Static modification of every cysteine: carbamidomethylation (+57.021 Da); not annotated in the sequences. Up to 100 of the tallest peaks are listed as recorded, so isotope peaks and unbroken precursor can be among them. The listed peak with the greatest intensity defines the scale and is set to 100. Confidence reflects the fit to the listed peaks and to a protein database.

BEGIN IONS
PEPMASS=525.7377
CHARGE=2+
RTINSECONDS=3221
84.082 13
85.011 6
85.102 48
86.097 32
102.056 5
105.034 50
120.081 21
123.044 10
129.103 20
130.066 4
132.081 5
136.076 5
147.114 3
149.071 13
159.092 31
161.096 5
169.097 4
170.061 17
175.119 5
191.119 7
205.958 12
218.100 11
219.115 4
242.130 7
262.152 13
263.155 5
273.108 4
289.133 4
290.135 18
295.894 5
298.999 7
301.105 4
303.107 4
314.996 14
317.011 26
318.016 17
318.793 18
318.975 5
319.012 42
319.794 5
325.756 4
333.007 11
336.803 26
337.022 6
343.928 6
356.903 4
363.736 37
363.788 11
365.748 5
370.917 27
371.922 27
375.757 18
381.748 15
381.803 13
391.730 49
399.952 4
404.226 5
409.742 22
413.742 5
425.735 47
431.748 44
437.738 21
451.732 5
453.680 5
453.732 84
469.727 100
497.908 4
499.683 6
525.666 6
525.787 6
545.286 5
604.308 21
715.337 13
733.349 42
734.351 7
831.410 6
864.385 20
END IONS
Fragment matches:
175.119,y_1+
404.226,y_3+
604.308,y_5+
733.349,y_6+
864.385,y_7+
715.337,y_6-H2O+
290.135,a_2+
102.056,immonium E
159.092,immonium W
734.351,y_6+ M+1
Proposed sequence: WMEAETQR
How sure: good
Elemental formula: C44H67N13O15S
Calculated mass: 1049.4600 Da
Explained intensity: 13%
Backbone bonds with an ion: 5 of 7
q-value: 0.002

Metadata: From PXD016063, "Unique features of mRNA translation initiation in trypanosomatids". The study covers Leishmania tarentolae and Trypanosoma cruzi strain CL Brener. The protease used was trypsin. Measurements were performed with Q Exactive as the instrument.